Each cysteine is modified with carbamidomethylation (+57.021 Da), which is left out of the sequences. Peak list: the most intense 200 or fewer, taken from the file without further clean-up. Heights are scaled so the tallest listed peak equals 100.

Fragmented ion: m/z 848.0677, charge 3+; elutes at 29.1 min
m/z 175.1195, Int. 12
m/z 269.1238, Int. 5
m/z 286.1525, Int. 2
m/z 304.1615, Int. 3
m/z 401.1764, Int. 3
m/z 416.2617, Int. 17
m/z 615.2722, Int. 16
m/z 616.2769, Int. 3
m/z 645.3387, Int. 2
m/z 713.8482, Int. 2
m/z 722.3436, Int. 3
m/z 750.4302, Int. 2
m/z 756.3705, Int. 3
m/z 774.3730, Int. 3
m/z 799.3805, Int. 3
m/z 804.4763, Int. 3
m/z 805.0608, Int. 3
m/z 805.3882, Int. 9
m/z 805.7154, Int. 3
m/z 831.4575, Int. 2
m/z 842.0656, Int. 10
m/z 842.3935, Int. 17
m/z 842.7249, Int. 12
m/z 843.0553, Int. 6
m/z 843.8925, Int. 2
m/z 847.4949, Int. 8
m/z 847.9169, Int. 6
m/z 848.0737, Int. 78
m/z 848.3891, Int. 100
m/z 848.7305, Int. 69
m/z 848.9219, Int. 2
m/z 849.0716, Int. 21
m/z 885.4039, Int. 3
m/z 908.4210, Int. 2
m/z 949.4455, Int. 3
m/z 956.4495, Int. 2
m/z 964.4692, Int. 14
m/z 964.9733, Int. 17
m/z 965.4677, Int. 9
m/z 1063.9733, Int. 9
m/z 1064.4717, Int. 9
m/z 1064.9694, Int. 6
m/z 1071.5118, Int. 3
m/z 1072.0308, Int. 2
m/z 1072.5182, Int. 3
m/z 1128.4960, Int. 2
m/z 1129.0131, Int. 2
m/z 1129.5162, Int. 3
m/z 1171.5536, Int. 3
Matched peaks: 175.1195 [y1]; 416.2617 [y3]; 645.3387 [y5]; 774.3730 [y6]; 722.3436 [y11++]; 843.8925 [y13++]; 964.4692 [y15++]; 1071.5118 [y17++]; 1129.0131 [y18++]; 286.1525 [b2]; 401.1764 [b3]; 615.2722 [b5]; 756.3705 [b12++]; 949.4455 [b15++]; 1063.9733 [b17++]; 885.4039 [y7-H2O]; 713.8482 [y11-NH3++]; 269.1238 [b2-NH3]; 842.0656 [p-H2O+++]; 842.3935 [p-NH3+++]; 616.2769 [b5 isotope]; 842.7249 [p-NH3+++ isotope]; 843.0553 [p-NH3+++ 2nd isotope]; 964.9733 [y15++ isotope]; 965.4677 [y15++ 2nd isotope]; 1064.4717 [b17++ isotope]; 1064.9694 [b17++ 2nd isotope]; 1129.5162 [y18++ isotope]
Top candidate: ERDVDLQNEQQRQEENDQLR
Estimated probability: 99%
Molecular formula: C100H164N36O42; Theoretical neutral mass: 2541.1804 Da; Intensity explained: 38%; Source protein: SH3 domain-containing protein (DPMN_194384, A0A9D3XYY4); Location: 1839-1858; Protein's organism: Dreissena polymorpha; Precursor neutral mass: 2541.181 Da; Order not fixed by the main ion series: E1-R2, V4-D5, L6-Q7, N8-E9, Q10-R12, Q13-E14, N16-D17, Q18-L19

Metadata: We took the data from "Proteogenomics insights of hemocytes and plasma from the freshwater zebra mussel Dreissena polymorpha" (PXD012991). The sample material stems from Dreissena polymorpha. Cleavage enzyme: trypsin. Instrument | Q Exactive.